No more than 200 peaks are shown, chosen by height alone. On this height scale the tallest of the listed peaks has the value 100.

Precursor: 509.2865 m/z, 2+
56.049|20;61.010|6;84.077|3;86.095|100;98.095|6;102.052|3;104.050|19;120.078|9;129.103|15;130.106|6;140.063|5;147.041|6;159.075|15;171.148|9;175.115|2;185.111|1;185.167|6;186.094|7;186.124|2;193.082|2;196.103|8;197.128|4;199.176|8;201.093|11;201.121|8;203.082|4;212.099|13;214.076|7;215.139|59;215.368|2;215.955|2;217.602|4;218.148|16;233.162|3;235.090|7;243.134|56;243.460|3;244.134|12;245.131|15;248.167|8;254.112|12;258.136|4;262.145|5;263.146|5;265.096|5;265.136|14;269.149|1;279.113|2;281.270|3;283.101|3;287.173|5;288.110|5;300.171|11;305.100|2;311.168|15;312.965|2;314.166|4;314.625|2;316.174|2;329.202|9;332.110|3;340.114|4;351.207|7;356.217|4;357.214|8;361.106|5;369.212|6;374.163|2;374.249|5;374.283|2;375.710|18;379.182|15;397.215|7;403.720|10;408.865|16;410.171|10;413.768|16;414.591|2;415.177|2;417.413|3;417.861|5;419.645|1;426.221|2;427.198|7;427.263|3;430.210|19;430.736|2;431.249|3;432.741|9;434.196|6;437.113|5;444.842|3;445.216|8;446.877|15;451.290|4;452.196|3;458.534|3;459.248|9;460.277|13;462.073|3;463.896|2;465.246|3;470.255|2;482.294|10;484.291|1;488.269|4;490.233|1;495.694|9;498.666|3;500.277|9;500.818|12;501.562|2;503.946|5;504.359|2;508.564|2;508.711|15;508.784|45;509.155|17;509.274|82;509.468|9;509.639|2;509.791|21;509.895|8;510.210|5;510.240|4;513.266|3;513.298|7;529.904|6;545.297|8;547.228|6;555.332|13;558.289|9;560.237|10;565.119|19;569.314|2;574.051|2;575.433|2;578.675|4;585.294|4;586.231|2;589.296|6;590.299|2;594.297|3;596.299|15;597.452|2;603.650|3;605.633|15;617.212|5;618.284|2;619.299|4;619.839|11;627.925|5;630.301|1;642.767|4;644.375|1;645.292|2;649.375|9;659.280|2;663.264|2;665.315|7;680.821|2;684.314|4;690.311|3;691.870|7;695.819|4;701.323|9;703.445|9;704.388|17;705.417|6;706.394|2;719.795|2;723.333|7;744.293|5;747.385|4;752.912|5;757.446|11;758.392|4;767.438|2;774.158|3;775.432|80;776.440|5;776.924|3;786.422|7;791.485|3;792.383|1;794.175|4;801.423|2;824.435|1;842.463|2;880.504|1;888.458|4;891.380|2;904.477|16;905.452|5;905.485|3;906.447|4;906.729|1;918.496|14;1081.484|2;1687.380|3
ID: LEAMLLEAK, 99%
Modifications: none; Precursor mass error: +0.8 ppm; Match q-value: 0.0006; Residues the ladder does not order: L6-E7, A8-K9
Peak annotations: imm. L/I 86.095, y7 775.432, a2 215.139, b2 243.134, imm. M 104.050, y6 704.388, y8 904.477, y2 218.148, y4 460.277, b2 isotope 244.134, b5 558.289, precursor-H2O 2+ 500.277, b4 445.216, y2-NH3 201.121, b4-H2O 427.198, y7 isotope 776.440, b3 314.166, int(LLE) 356.217, y7-NH3 758.392, y8 isotope 905.485

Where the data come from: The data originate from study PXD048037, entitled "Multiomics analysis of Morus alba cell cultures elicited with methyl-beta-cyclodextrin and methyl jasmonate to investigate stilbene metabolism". Sample source (organism): Morus alba. Digestion enzyme: trypsin. The fragmentation method was CID, and the measurements were made on 6550 iFunnel Q-TOF LC/MS.